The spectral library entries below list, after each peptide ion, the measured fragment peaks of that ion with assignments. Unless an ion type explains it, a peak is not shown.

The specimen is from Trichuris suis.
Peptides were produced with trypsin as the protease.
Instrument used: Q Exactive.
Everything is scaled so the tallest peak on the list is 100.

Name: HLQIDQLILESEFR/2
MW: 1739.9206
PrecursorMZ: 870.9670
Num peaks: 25
120.081 30 imm(F)
175.119 20 y1+
223.156 86 a2+
242.150 13 LQ internal
244.093 7 DQ internal
251.150 100 b2+
322.188 23 y2+
357.177 6 QID internal
361.198 57 b3-H2O+
379.208 19 b3+
492.298 6 b4+
538.263 21 y4+
607.322 10 b5+
667.306 10 y5+
780.389 18 y6+
848.472 7 b7+
893.474 16 y7+
1006.561 10 y8+
1134.618 32 y9+
1249.641 34 y10+
1362.731 30 y11+
1472.784 9 y12-H2O+
1473.773 19 y12-NH3+
1490.788 52 y12+
1603.876 15 y13+
ID confidence: very high, 99%

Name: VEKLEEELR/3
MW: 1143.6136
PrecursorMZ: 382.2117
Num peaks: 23
84.045 17 imm(E-H2O)
84.081 77 imm(K-NH3)
86.097 91 imm(L/I)
102.055 22 imm(E)
112.087 6 imm(R-NH3)
129.113 8 imm(R)
158.093 15 y1-NH3+
175.119 67 y1+
201.122 16 a2+
271.175 7 y2-NH3+
288.203 57 y2+
353.221 20 EKL-H2O internal
371.229 11 EKL internal
399.235 7 y3-H2O+
417.246 27 y3+
458.759 12 y7++
500.275 10 EKLE internal
514.280 18 y8-H2O++
528.275 8 y4-H2O+
546.287 43 y4+
657.315 20 y5-H2O+
675.332 70 y5+
788.414 100 y6+
ID confidence: very high, 99%

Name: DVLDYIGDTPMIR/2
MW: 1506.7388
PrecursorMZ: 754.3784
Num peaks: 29
104.053 6 imm(M)
136.076 65 imm(Y)
171.113 6 IG internal
175.119 29 y1+
185.165 6 VL-CO internal
187.108 76 a2+
201.124 9 LD-CO internal
213.160 5 VL internal
215.103 71 b2+
229.120 14 LD internal
249.159 11 YI-CO internal
251.103 9 DY-CO internal
277.157 5 YI internal
279.099 9 DY internal
288.204 5 y2+
328.187 12 b3+
392.184 16 LDY internal
443.213 29 b4+
499.274 11 y4-NH3+
516.299 22 y4+
606.279 9 b5+
617.345 88 y5+
732.375 12 y6+
771.383 7 y7-H2O+
789.393 100 y7+
902.475 55 y8+
1065.544 34 y9+
1180.570 36 y10+
1293.637 10 y11+
ID confidence: very high, 99%

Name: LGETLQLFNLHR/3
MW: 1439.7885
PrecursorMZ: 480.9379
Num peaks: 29
101.071 19 imm(Q)
102.055 31 imm(E)
110.072 53 imm(H)
120.081 100 imm(F)
143.118 22 a2+
158.093 9 y1-NH3+
159.077 20 GE-CO internal
171.113 31 b2+
175.119 69 y1+
187.071 23 GE internal
187.144 27 TL-CO internal
197.129 15 TL-H2O internal
215.139 15 TL internal
242.150 15 LQ internal
270.109 23 GET-H2O internal
272.160 10 a3+
288.119 25 GET internal
312.180 19 y2+
343.197 10 TLQ internal
383.190 15 b4-H2O+
401.204 9 b4+
425.262 16 y3+
455.750 13 y7-NH3++
539.305 41 y4+
686.373 68 y5+
799.458 58 y6+
910.491 17 y7-NH3+
927.516 42 y7+
1040.601 10 y8+
ID confidence: very high, 99%

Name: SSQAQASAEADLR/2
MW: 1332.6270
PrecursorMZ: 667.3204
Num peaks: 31
101.071 98 imm(Q)
102.056 5 imm(E)
147.077 8 a2+
157.061 8 b2-H2O+
159.077 5 AS internal
172.109 4 QA-CO internal
175.071 8 b2+
175.119 24 y1+
198.088 5 SQ-H2O internal
200.103 16 QA internal
216.098 8 SQ internal
285.119 18 b3-H2O+
287.135 5 SQA internal
288.203 100 y2+
303.130 18 b3+
356.156 8 b4-H2O+
374.167 27 b4+
403.231 6 y3+
474.270 16 y4+
502.224 4 b5+
571.285 5 y11-H2O++
603.310 14 y5+
642.289 8 b7-H2O+
674.342 21 y6+
761.379 69 y7+
814.403 5 y8-H2O+
832.415 89 y8+
942.460 7 y9-H2O+
943.448 14 y9-NH3+
960.474 48 y9+
1031.512 51 y10+
ID confidence: very high, 99%